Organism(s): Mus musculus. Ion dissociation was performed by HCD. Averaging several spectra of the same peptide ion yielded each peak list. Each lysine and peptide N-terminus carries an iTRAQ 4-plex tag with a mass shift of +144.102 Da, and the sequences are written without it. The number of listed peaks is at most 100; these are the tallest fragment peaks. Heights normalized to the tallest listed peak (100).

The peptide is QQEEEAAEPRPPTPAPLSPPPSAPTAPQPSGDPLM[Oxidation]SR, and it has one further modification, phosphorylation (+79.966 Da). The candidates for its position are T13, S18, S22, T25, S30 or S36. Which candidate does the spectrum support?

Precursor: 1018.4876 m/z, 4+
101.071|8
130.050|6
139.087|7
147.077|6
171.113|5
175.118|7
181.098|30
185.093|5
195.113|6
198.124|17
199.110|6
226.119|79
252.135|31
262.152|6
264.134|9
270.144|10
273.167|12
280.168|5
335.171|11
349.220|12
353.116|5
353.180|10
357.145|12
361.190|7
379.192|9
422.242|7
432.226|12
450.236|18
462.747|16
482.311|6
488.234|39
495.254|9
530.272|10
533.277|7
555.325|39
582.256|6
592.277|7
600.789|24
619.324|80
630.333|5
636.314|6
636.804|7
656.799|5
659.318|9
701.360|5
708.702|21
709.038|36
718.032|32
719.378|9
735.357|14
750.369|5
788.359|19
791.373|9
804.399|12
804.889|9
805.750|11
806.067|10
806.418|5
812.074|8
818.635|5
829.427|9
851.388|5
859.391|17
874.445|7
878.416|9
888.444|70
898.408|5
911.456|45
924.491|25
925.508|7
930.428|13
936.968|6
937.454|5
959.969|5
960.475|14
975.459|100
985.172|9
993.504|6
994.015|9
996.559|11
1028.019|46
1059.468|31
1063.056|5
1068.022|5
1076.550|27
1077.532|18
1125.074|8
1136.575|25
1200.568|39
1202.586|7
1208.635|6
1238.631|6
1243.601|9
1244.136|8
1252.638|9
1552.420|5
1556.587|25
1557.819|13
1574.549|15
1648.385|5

The ion evidence from y18^2 at 911.456 and y19^2 at 959.969 matches a modified S18 and not a modification on S22. The observation of b13^2 at 804.399, b15^2 at 888.444 and b16^2 at 936.968 is consistent with S18 and inconsistent with T13. There is a fit between y14^2 at 735.357, y18^2 at 911.456 and y19^2 at 959.969 and S18, and none between y14^2 at 735.357, y18^2 at 911.456 and y19^2 at 959.969 and T25. Modification site S18, peptide QQEEEAAEPRPPTPAPLS[Phospho]PPPSAPTAPQPSGDPLM[Oxidation]SR.

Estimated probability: 99%
Assigned peaks:
175.118 y1
262.152 y2
619.324 y5
791.373 y7
878.416 y8
975.459 y9
488.234 y9^2
1200.568 y11
600.789 y11^2
636.314 y12^2
735.357 y14^2
911.456 y18^2
959.969 y19^2
273.167 b1
530.272 b3
659.318 b4
788.359 b5
859.391 b6
930.428 b7
1059.468 b8
804.399 b13^2
888.444 b15^2
936.968 b16^2
993.504 b17^2
555.325 y5-CH4SO
1136.575 y11-CH4SO
592.277 y11-NH3^2
1557.819 y31-H3PO4^2
1028.019 b18-H3PO4^2
1068.022 b18-H2O^2
1076.550 b19-H3PO4^2
1125.074 b20-H3PO4^2
1252.638 b23-H3PO4^2
994.015 precursor-H3PO4^4
171.113 internal PT-CO
181.098 internal PT-H2O
185.093 internal PS
195.113 internal PP
198.124 internal PQ-CO
199.110 internal PT
226.119 internal PQ
252.135 internal TPA-H2O
270.144 internal TPA
353.180 internal PPSA
357.145 internal PSGD
379.192 internal PPPS
450.236 internal PPPSA
495.254 internal PTAPQ
582.256 internal PQPSGD
101.071 imm(Q)
804.889 b13^2 13C
937.454 b16^2 13C